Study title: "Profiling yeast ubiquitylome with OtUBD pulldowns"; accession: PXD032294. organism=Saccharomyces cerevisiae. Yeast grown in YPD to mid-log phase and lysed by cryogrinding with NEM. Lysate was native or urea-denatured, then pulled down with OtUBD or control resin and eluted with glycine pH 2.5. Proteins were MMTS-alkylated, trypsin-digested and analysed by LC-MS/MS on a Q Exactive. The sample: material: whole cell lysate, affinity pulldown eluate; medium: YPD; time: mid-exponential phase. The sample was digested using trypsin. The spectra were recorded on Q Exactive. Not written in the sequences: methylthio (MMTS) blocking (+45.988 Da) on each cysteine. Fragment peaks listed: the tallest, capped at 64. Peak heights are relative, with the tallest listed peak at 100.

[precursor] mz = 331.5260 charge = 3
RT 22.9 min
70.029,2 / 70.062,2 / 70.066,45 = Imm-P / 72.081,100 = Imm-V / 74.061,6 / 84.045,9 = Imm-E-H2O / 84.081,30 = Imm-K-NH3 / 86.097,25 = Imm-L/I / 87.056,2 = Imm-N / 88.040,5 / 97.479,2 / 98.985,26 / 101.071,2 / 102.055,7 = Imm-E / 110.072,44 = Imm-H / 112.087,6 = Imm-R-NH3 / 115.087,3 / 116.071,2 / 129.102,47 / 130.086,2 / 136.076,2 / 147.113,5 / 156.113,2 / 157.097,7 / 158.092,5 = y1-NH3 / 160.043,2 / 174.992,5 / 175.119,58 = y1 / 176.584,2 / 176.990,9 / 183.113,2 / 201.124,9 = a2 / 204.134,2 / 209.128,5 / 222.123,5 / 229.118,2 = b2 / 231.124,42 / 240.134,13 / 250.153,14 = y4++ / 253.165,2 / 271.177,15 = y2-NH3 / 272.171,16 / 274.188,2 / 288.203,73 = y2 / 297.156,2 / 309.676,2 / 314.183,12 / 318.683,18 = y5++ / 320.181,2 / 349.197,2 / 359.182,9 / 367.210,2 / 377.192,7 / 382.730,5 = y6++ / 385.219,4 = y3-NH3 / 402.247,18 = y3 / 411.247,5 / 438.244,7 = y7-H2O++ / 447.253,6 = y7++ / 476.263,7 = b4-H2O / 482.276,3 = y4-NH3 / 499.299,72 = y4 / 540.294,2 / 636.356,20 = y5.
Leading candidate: VEKHPNLR
Match confidence: almost certain, 99%
PTMs: none; Mass error: -0.1 ppm; Neutral mass: 991.556 Da; Residues the ladder does not order: none